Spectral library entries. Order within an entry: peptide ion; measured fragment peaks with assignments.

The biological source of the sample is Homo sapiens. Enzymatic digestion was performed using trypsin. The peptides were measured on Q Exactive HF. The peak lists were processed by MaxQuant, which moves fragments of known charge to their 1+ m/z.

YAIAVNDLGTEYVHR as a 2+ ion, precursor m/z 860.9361
171.113 157 AV internal
175.118 588 y1
185.128 282 AI internal
185.164 101
207.112 453 a2
229.117 139 DL internal
235.107 999 b2
238.663 89
256.166 218 AIA internal
276.167 114
312.179 204 y2
334.173 131
348.191 618 b3
405.212 120
419.227 196 b4
499.675 96
574.307 182 y4
805.380 115
920.377 114
974.511 694 y8
975.502 212
1089.529 199 y9
1156.217 96
1203.575 891 y10
1204.558 414
1302.630 399 y11
1373.664 572 y12
Assignment confidence: 99%

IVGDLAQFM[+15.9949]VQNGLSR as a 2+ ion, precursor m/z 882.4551
147.112 142
175.119 196 y1
177.980 101
185.128 270
185.164 784 a2
199.616 99
201.123 161
213.160 496 b2
217.118 644
217.198 709
217.225 339
223.107 108
234.122 110
262.152 179 y2
272.124 363 VGD internal
286.140 320 GDL internal
304.450 201
328.149 97
347.174 118
357.175 354 GDLA internal
357.217 120 y3-H2O
381.731 106
385.209 372 b4
432.257 307 y4
453.277 126
456.250 237
546.295 209 y5
655.271 114
657.333 115 y6-NH3
674.349 546 y6
695.302 130
773.425 402 y7
856.455 322
920.461 460 y8
1003.529 669 y9-CH4SO
1016.451 155
1067.518 679 y9
1114.561 285
1131.602 489
1132.573 364
1178.555 179 y10-NH3
1195.566 195 y10
1196.590 201
1202.601 999
1266.611 248 y11
1267.634 239
1487.725 330
1488.759 303
Assignment confidence: 99%

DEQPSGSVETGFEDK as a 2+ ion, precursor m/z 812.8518
147.112 69 y1
175.119 75
181.062 60
199.072 71
214.699 59
217.082 455 a2
225.100 73
245.076 578 b2
262.103 150
262.138 164 y2
304.450 233
355.126 73 b3-H2O
373.131 109 b3
486.192 64
538.253 81 y4
560.275 153
595.267 184 y5
680.823 63
681.811 117 y13-H2O^2
696.315 368 y6
807.349 71 y7-H2O
825.359 319 y7
924.420 85 y8
1011.475 73 y9
1017.158 64
1068.487 142 y10
1069.478 97
1155.502 241 y11
1234.544 125 b12
1252.574 999 y12
Assignment confidence: 99%